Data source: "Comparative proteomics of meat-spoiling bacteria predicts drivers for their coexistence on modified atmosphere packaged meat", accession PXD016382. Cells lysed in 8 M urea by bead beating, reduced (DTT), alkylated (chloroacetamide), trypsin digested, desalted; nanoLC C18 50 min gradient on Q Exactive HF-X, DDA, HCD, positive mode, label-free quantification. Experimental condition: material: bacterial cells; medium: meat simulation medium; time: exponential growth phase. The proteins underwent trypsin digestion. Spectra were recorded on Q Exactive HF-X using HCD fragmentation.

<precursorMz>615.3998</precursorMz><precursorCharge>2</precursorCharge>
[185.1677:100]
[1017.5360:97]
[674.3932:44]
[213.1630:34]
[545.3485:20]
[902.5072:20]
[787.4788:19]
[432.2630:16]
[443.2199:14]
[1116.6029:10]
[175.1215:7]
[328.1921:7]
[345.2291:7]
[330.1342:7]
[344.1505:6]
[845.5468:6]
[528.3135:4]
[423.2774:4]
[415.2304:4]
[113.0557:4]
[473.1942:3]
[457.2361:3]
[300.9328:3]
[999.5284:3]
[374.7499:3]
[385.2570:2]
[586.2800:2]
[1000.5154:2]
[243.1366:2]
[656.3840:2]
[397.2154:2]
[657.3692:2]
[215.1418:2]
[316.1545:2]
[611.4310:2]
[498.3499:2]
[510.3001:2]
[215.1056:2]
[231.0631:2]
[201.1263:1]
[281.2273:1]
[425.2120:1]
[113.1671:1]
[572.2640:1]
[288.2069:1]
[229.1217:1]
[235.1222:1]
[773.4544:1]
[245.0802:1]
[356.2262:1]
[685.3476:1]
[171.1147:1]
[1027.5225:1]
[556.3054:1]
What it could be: {"LGITPHIIPIR": "high"}
Molecular formula: C58H100N16O13
Calculated monoisotopic mass: 1228.7656 Da
Precursor error: +15.8 ppm
Share of listed intensity explained: 6%
Cleavages seen: 8 of 10
From protein: Peptidase T (pepT, A0A1D2LGF3)
Location: 343-353
Taxon: Brochothrix thermosphacta
Order not fixed by the main ion series: L1-G2, I3-T4
Labelled peaks:
175.1215,y1 +R
288.2069,y2 +I
385.2570,y3 +P
498.3499,y4 +I
611.4310,y5 +I
374.7499,y6 2+ +H
845.5468,y7 +P
423.2774,y7 2+
171.1147,b2 +LG